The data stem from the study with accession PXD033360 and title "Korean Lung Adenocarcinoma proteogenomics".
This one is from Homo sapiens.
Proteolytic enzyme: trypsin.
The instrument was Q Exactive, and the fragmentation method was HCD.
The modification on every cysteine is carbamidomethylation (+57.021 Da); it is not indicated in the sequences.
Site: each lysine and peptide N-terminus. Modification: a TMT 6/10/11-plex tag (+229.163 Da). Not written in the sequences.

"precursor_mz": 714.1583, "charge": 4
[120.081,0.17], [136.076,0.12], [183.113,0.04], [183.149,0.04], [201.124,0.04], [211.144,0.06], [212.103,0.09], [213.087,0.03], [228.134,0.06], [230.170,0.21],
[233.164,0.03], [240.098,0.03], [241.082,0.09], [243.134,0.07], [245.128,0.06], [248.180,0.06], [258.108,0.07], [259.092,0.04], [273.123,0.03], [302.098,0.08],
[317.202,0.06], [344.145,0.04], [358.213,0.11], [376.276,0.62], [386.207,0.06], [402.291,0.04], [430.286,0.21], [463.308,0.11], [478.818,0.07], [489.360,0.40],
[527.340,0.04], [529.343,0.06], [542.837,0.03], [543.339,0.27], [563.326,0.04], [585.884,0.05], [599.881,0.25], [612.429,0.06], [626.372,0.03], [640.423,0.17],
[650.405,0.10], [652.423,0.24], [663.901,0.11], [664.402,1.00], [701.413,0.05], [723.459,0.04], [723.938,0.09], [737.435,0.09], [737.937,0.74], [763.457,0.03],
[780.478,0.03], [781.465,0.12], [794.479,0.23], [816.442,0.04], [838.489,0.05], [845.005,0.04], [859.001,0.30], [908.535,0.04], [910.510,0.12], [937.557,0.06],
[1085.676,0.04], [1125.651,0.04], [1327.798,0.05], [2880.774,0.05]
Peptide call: KLQQELEFLEVQEEYIK - 0.99
Modifications: only the fixed ones; Formula: C123[13C]12H216N25[15N]3O38; Precursor error: -3.6 ppm; Bonds covered: 13 of 16; Protein match: 26S proteasome regulatory subunit 6B (PSMC4, P43686); Position in protein: 46-62; Protein's organism: Homo sapiens; Observed mass: 2852.604 Da
Explained peaks: 120.081 -> immonium F, 136.076 -> immonium Y, 228.134 -> int. VQ, 230.170 -> cleaved tag, 240.098 -> int. QE-H2O, 241.082 -> int. EE-H2O, 243.134 -> int. EL, 258.108 -> int. QE, 259.092 -> int. EE, 376.276 -> y1+, 478.818 -> b4++, 489.360 -> y2+, 543.339 -> b5++, 599.881 -> b6++, 652.423 -> y3+, 664.402 -> b7++, 737.937 -> b8++, 763.457 -> y4-H2O+, 781.465 -> y4+, 794.479 -> b9++, 859.001 -> b10++, 908.535 -> b11++, 910.510 -> y5+, 1085.676 -> b5+, 1327.798 -> b7+